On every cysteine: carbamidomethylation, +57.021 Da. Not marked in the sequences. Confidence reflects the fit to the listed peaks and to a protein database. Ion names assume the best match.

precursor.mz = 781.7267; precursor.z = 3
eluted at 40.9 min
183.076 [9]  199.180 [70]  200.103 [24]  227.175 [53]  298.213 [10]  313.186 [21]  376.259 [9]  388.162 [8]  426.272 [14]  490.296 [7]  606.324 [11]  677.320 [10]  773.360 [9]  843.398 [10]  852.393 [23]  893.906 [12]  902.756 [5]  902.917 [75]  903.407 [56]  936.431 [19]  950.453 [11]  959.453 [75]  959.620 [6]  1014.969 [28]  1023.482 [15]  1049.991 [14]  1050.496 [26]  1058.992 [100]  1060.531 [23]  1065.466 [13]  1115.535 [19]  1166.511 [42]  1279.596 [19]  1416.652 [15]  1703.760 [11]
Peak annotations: y3 +TKK 376.26, y4 +N 490.30, y8 936.43, y9 +E 1065.47, y10 +T 1166.51, y11 +L 1279.60, y12 +H 1416.65, y13^2 +E 773.36, y15 +GT 1703.76, y15^2 852.39, y16^2 +T 902.92, y17^2 +I 959.45, y18^2 +Q 1023.48, y19^2 +A 1058.99, y20^2 +L 1115.54, b2 +IL 227.18, b3 +A 298.21, b4 +Q 426.27, y15-18^2 843.40, y16-18^2 893.91, y17-18^2 950.45, y18-17^2 1014.97, y19-18^2 1049.99, y19-17^2 1050.50, a2 199.18, internal AQ 200.10, internal LAQ 313.19
Best hit: ILAQITGTEHLTESEN[+0.9840]DNTKK
Estimated probability: 80%
Could also be: ILAQITGTEHLTESENDN[+0.9840]TKK [10%]
Source protein: PDZ and LIM domain protein 5 (Pdlim5, Q8CI51); Taxon: Mus musculus; Neutral mass: 2342.158 Da

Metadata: Sample origin: Mus musculus. Recorded for this sample: material: tibialis anterior muscle (pooled); extract: diGly (K-ε-GG) ubiquitin remnant peptide enrichment. The digesting enzyme was trypsin. Fragmentation by HCD; spectra measured on Orbitrap Fusion Lumos.